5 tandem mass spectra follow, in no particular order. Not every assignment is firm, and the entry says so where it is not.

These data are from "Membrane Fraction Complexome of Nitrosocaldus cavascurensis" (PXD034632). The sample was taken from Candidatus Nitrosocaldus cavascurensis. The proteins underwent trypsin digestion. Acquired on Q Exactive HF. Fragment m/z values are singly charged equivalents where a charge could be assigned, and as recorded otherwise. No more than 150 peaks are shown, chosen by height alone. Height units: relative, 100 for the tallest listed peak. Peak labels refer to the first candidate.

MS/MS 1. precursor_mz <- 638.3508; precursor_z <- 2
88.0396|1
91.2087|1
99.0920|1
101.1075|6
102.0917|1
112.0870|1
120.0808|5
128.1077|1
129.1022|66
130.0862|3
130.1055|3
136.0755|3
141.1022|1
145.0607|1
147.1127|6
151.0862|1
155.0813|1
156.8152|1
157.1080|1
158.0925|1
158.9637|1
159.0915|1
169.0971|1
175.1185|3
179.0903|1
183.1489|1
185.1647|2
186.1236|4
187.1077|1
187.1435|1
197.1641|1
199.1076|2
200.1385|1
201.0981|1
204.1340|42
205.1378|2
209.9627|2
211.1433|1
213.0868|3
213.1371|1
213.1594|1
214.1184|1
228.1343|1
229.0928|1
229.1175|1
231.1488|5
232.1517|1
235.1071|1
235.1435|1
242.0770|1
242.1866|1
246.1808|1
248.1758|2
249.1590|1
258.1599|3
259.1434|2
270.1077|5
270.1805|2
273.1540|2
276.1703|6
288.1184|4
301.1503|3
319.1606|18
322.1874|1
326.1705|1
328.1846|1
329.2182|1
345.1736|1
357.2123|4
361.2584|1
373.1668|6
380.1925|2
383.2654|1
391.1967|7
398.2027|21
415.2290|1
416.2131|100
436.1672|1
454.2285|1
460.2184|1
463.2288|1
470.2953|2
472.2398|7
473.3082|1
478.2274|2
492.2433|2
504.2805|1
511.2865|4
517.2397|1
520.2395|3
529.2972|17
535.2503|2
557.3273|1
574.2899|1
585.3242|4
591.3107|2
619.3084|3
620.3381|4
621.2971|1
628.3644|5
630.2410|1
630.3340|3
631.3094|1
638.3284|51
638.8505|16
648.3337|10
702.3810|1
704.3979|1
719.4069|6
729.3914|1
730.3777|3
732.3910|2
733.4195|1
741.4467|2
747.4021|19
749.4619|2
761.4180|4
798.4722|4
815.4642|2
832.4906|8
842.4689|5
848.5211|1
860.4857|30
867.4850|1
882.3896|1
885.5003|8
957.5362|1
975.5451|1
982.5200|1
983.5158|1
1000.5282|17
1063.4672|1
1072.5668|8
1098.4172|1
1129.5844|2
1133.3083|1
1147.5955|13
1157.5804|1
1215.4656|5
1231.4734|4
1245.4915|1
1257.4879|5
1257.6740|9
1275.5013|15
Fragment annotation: 88.0396 (immonium D) | 101.1075 (a1) | 120.0808 (immonium F) | 129.1022 (y1-H2O) | 130.0862 (y1-NH3) | 130.1055 (y1-H2O iso1) | 145.0607 (internal SG) | 147.1127 (y1) | 183.1489 (internal LP-CO) | 185.1647 (internal LV-CO) | 186.1236 (y2-H2O) | 187.1077 (y2-NH3) | 204.1340 (y2) | 205.1378 (y2 iso1) | 211.1433 (internal LP) | 213.0868 (internal PN(deam)) | 213.1594 (internal LV) | 248.1758 (a2) | 258.1599 (b2-H2O) | 259.1434 (b2-NH3) | 270.1077 (internal PN(deam)G) | 270.1805 (internal GLV) | 276.1703 (b2) | 301.1503 (y3-H2O) | 319.1606 (y3) | 326.1705 (internal LPN(deam)) | 357.2123 (internal SGLV) | 383.2654 (internal GLVL) | 391.1967 (b3) | 398.2027 (y4-H2O) | 416.2131 (y4) | 460.2184 (b4-H2O) | 478.2274 (b4) | 517.2397 (b5-H2O) | 529.2972 (y5) | 535.2503 (b5) | 620.3381 (a6) | 628.3644 (y6) | 631.3094 (b6-NH3) | 648.3337 (b6) | 719.4069 (a7) | 729.3914 (b7-H2O) | 730.3777 (b7-NH3) | 741.4467 (y7) | 747.4021 (b7) | 798.4722 (y8) | 832.4906 (a8) | 842.4689 (b8-H2O) | 860.4857 (b8) | 867.4850 (y9-H2O) | 885.5003 (y9) | 957.5362 (b9) | 982.5200 (y10-H2O) | 1000.5282 (y10) | 1072.5668 (b10) | 1129.5844 (b11) | 1147.5955 (y11)
Candidates, best first:
1. KFDSGLVLPN(deam)GK (99%)

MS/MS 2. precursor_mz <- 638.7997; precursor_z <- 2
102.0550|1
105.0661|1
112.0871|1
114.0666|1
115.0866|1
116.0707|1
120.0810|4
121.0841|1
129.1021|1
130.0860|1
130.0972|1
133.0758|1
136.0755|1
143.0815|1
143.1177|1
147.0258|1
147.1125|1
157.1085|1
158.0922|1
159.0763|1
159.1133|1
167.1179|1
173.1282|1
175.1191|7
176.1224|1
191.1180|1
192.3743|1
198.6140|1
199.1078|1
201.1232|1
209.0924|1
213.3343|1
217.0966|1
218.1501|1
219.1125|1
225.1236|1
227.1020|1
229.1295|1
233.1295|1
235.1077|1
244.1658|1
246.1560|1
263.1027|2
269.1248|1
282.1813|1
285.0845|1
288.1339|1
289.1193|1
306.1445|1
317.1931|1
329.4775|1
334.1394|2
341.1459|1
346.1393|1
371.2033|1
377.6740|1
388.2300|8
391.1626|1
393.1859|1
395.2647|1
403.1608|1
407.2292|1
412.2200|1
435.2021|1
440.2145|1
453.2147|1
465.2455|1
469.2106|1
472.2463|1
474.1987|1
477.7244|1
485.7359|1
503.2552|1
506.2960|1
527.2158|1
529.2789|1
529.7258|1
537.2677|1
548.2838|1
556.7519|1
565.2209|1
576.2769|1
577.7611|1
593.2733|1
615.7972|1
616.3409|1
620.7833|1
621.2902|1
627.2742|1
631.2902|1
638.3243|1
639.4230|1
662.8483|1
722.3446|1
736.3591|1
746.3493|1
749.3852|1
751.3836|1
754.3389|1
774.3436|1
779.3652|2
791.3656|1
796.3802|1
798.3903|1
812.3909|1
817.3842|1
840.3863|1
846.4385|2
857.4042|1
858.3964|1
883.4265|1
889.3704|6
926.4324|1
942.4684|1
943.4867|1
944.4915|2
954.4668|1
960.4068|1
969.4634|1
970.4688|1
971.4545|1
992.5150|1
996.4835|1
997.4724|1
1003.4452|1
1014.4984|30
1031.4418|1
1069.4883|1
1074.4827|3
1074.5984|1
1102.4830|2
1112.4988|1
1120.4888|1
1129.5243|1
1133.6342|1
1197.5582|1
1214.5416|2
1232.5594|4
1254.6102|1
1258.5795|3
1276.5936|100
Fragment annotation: no ion series assigned
Candidates, best first: no reliable match

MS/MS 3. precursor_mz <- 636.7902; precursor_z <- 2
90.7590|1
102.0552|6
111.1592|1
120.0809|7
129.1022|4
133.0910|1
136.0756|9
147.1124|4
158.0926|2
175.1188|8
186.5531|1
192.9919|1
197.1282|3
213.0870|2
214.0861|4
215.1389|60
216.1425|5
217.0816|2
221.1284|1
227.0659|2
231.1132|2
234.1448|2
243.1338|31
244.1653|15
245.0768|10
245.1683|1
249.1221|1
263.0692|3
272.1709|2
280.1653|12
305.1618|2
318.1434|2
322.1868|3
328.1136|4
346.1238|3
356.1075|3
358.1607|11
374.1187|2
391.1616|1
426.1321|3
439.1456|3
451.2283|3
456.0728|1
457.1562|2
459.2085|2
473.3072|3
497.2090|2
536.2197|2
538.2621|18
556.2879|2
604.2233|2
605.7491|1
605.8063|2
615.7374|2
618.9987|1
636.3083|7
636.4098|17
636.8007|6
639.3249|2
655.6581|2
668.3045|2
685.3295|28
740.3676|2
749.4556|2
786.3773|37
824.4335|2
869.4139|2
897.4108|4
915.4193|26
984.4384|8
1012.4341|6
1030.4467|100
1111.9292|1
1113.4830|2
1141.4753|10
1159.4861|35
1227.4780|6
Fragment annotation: 102.0552 (immonium E) | 120.0809 (immonium F) | 158.0926 (y1-NH3) | 175.1188 (y1) | 215.1389 (a2) | 216.1425 (a2 iso1) | 217.0816 (internal ST(fo)) | 221.1284 (internal TF-CO) | 227.0659 (internal ED-H2O) | 231.1132 (internal TF-H2O) | 243.1338 (b2) | 245.0768 (internal ED) | 249.1221 (internal TF) | 305.1618 (y2-NH3) | 322.1868 (y2) | 328.1136 (internal DET-H2O) | 346.1238 (internal DET) | 356.1075 (internal EDE-H2O) | 358.1607 (b3) | 374.1187 (internal EDE) | 451.2283 (y3) | 538.2621 (y4) | 668.3045 (y5-NH3) | 685.3295 (y5) | 786.3773 (y6) | 897.4108 (y7-H2O) | 915.4193 (y7) | 1012.4341 (y8-H2O) | 1030.4467 (y8) | 1141.4753 (y9-H2O) | 1159.4861 (y9)
Candidates, best first:
1. IEDETFST(fo)FR (85%)
2. IEDETFS(fo)TFR (5%)
Same sequence; the site is what is uncertain.

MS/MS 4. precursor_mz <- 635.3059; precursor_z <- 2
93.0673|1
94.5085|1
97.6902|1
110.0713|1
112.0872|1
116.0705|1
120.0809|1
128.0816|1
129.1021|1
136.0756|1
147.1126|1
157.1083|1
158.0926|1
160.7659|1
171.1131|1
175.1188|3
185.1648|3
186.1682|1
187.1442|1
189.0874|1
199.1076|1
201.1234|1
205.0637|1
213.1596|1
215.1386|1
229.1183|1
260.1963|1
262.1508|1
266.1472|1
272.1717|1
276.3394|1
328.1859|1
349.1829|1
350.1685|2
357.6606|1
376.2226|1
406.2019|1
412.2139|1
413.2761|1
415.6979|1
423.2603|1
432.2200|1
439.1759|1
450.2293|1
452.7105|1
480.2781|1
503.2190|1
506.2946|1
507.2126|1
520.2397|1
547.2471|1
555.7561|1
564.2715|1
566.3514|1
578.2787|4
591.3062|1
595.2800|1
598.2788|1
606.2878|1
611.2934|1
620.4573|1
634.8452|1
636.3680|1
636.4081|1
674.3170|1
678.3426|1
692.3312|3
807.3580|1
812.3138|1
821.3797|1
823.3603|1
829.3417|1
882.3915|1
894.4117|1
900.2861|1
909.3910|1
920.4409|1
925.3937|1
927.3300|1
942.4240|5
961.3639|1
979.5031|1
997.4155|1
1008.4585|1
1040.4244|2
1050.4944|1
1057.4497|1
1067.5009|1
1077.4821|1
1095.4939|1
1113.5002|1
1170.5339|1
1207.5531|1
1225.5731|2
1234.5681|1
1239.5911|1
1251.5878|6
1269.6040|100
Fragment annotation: 112.0872 (immonium R-NH3) | 157.1083 (y1-H2O) | 158.0926 (y1-NH3) | 175.1188 (y1) | 185.1648 (a2) | 186.1682 (a2 iso1) | 213.1596 (b2) | 262.1508 (y2) | 328.1859 (b3) | 349.1829 (y3) | 423.2603 (b4-H2O) | 432.2200 (y4-H2O) | 450.2293 (y4) | 547.2471 (y5-NH3) | 564.2715 (y5) | 578.2787 (b5) | 674.3170 (y6-H2O) | 692.3312 (y6) | 812.3138 (y7-NH3) | 829.3417 (y7) | 925.3937 (y8-NH3) | 942.4240 (y8) | 1008.4585 (b9) | 1040.4244 (y9-NH3) | 1057.4497 (y9) | 1067.5009 (a10) | 1077.4821 (b10-H2O) | 1095.4939 (b10) | 1170.5339 (y10) | 1269.6040 (precursor)
Candidates, best first:
1. VIDLDQNTSSR, carrying a sodium ion in place of a proton (+21.982 Da) at an undetermined site (40%)

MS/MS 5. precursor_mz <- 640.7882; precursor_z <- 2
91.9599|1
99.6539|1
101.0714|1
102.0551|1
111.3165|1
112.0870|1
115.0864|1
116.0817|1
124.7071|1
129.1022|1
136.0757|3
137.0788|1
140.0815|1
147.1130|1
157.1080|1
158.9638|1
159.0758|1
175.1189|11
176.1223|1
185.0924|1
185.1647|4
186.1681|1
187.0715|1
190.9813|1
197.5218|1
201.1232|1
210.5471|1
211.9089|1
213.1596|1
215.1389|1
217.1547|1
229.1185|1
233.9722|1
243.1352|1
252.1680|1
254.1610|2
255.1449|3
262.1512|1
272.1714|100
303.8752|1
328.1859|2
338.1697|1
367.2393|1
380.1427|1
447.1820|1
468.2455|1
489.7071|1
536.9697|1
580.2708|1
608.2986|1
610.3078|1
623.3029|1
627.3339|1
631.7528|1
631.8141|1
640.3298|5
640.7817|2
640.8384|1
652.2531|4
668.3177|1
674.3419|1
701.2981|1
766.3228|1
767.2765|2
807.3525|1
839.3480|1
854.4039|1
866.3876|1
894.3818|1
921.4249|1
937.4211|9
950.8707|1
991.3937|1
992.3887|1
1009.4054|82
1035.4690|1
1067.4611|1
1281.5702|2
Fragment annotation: no ion series assigned
Candidates, best first: unknown